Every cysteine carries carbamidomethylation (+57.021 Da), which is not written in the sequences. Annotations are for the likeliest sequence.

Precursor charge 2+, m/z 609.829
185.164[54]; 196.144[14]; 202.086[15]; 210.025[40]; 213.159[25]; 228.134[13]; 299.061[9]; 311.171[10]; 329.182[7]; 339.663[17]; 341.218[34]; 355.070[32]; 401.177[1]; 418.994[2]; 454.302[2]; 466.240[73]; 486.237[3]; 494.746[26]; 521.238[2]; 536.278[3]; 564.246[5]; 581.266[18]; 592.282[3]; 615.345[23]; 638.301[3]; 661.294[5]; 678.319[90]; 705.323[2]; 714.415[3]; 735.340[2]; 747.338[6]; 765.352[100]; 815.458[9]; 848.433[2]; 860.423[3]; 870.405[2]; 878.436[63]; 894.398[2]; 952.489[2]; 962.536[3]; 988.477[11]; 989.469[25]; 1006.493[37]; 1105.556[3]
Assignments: y4 466.240, y5 581.266, y6 678.319, y6^2+ 339.663, y7 765.352, y8 878.436, y9 1006.493, y10 1105.556, b2 213.159, b3 341.218, b4 454.302, y5-17 564.246, y6-17 661.294, y7-18 747.338, y8-18 860.423, y9-18 988.477, y9-17 989.469, y9-18^2+ 494.746, a2 185.164, VQ internal 228.134, QLS-18 internal 311.171, QLS internal 329.182
Candidates:
1) LVQLSPDSFGR: 0.99
PTMs: none
Formula: C54H87N15O17
Calculated mass: 1217.6404 Da
Backbone bonds with an ion: 7 of 10
Protein match: Carboxypeptidase N subunit 2 (zgc:153913, A0A1S3QZ02)
Protein's organism: Salmo salar
Measured neutral mass: 1217.643 Da
Order taken from the database: S8-R11

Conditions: Taxon: Salmo salar. Recorded for this sample: material: blood plasma. Proteolysis: trypsin. Source instrument: Q Exactive.